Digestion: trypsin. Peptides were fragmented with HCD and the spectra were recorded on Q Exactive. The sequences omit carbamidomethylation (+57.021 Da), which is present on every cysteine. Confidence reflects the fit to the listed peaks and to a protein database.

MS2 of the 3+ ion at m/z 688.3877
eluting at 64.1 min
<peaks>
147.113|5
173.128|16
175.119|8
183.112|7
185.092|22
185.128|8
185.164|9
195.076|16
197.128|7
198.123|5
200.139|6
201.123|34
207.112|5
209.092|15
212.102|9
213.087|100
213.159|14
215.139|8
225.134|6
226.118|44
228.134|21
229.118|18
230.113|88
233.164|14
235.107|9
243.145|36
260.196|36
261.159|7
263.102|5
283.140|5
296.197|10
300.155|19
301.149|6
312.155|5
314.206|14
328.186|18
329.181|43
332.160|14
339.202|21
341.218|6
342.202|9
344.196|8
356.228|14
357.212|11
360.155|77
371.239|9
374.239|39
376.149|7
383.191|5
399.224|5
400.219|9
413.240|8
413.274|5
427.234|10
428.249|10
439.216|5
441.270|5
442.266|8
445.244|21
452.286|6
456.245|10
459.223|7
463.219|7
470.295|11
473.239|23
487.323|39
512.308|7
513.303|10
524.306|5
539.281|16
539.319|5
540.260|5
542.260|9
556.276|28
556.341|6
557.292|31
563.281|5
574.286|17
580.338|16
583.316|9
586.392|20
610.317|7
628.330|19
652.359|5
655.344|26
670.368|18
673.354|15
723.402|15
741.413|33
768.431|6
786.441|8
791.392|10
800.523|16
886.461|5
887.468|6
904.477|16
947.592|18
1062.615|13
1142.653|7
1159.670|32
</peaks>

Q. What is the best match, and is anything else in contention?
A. TQVLDIAYPDFITVLNKL
Reliability: 99%

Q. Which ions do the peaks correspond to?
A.
- 173.13: internal-TV-CO
- 183.11: internal-TV-H2O
- 185.13: internal-IA
- 185.16: internal-VL-CO
- 197.13: internal-IT-H2O
- 200.14: internal-QV-CO
- 201.12: internal-TV
- 207.11: internal-AY-CO
- 212.10: b2-H2O
- 213.09: b2-NH3
- 213.16: internal-VL
- 215.14: internal-IT
- 228.13: internal-QV
- 229.12: internal-LD
- 230.11: b2
- 233.16: internal-FI-CO
- 235.11: internal-AY
- 243.15: internal-NK
- 260.20: y2
- 261.16: internal-FI
- 263.10: internal-DF
- 296.20: internal-ITV-H2O
- 300.16: internal-DIA
- 312.16: b3-NH3
- 314.21: internal-ITV
- 328.19: internal-VLD
- 329.18: b3
- 332.16: internal-AYP
- 341.22: internal-QVL
- 342.20: internal-LDI
- 356.23: y3-H2O
- 357.21: y3-NH3
- 360.16: internal-PDF
- 374.24: y3
- 376.15: internal-YPD
- 413.24: internal-LDIA
- 428.25: internal-TVLN
- 441.27: internal-VLDI
- 442.27: b4
- 445.24: internal-IAYP
- 456.25: internal-QVLD
- 463.22: internal-DIAY
- 470.30: y4-NH3
- 473.24: internal-PDFI
- 487.32: y4
- 539.28: b5-H2O
- 540.26: b5-NH3
- 557.29: b5
- 574.29: internal-PDFIT
- 580.34: y10^2
- 586.39: y5
- 652.36: b6-H2O
- 673.35: internal-PDFITV
- 723.40: b7-H2O
- 741.41: b7
- 800.52: y7
- 886.46: b8-H2O
- 887.47: b8-H2O M+1
- 904.48: b8
- 947.59: y8
- 1062.62: y9
- 1142.65: y10-NH3
- 1159.67: y10

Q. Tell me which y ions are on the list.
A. y2, y3, y4, y5, y7, y8, y9 and y10.

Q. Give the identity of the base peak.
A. m/z 213.087 corresponds to b2-NH3, i.e. the first 2 residues (TQ), charge 1+ after loss of ammonia.

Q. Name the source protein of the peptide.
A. 3-phosphoshikimate 1-carboxyvinyltransferase (aroA, A3DGD9, Acetivibrio thermocellus), residues 406 to 423.